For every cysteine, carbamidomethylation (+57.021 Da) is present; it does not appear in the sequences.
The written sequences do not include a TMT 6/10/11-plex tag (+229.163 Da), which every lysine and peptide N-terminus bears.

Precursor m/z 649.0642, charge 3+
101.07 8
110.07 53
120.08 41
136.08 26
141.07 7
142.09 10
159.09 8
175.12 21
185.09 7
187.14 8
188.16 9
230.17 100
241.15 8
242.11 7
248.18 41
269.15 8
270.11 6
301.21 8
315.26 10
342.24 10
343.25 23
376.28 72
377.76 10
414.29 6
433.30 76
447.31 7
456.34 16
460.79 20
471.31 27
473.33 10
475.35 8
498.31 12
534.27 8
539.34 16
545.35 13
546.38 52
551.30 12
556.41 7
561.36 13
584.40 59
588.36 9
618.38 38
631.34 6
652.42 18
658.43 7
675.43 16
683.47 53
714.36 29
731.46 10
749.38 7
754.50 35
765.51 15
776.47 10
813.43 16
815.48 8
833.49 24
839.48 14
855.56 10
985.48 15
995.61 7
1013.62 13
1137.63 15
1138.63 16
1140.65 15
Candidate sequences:
- ALGIVATTGVGTEIGK [very strong, 99%]
Precursor error: +2.4 ppm | Matched intensity: 46% | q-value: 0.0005 | Taxon: Homo sapiens | Observed mass: 1944.171 Da
Labelled peaks:
101.07 8 unassigned
110.07 53 unassigned
120.08 41 unassigned
136.08 26 unassigned
141.07 7 unassigned
142.09 10 unassigned
159.09 8 unassigned
175.12 21 unassigned
185.09 7 unassigned
187.14 8 unassigned
188.16 9 unassigned
230.17 100 intact tag
241.15 8 unassigned
242.11 7 unassigned
248.18 41 unassigned
269.15 8 unassigned
270.11 6 unassigned
301.21 8 b1
315.26 10 unassigned
342.24 10 unassigned
343.25 23 unassigned
376.28 72 y1
377.76 10 unassigned
414.29 6 b2
433.30 76 y2
447.31 7 unassigned
456.34 16 unassigned
460.79 20 unassigned
471.31 27 b3
473.33 10 unassigned
475.35 8 unassigned
498.31 12 unassigned
534.27 8 unassigned
539.34 16 unassigned
545.35 13 unassigned
546.38 52 y3
551.30 12 unassigned
556.41 7 a4
561.36 13 unassigned
584.40 59 b4
588.36 9 unassigned
618.38 38 unassigned
631.34 6 unassigned
652.42 18 unassigned
658.43 7 unassigned
675.43 16 y4
683.47 53 b5
714.36 29 unassigned
731.46 10 unassigned
749.38 7 unassigned
754.50 35 b6
765.51 15 unassigned
776.47 10 y5
813.43 16 unassigned
815.48 8 y6-18
833.49 24 y6
839.48 14 unassigned
855.56 10 b7
985.48 15 unassigned
995.61 7 b9-18
1013.62 13 b9
1137.63 15 unassigned
1138.63 16 unassigned
1140.65 15 unassigned

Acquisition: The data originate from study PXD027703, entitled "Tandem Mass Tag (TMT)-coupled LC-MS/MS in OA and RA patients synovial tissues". The material is from Homo sapiens. Sample details: run type: fraction series; material: synovial tissue; mixed groups: rheumatoid arthritis pools and osteoarthritis pools; extract: high pH reversed-phase peptide fraction. Cleavage enzyme: trypsin. Acquired on Q Exactive with HCD.